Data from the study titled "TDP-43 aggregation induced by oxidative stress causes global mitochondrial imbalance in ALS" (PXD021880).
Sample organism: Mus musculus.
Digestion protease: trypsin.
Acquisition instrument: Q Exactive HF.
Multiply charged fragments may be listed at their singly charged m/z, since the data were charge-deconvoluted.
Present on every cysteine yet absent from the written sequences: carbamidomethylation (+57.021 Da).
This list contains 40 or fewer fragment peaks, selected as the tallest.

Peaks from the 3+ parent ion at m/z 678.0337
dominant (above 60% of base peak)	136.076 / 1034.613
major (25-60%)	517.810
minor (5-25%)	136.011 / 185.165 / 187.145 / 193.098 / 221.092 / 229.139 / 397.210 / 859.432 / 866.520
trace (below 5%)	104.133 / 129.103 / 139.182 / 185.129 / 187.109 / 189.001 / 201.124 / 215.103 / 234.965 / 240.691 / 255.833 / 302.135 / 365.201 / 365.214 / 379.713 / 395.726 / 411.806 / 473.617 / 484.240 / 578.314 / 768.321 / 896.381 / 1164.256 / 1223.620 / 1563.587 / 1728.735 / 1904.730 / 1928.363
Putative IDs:
1. YGYSDVVTIPAGATHILVR | 0.60
2. another sequence or form | 0.40
Fragment ions:
- 866.520: y8
- 1034.613: y10
- 517.810: y10++
- 221.092: b2
- 193.098: a2
- 187.109: int(DV-CO)
- 201.124: int(VT)
- 215.103: int(DV)
- 302.135: int(SDV)
- 136.076: immonium Y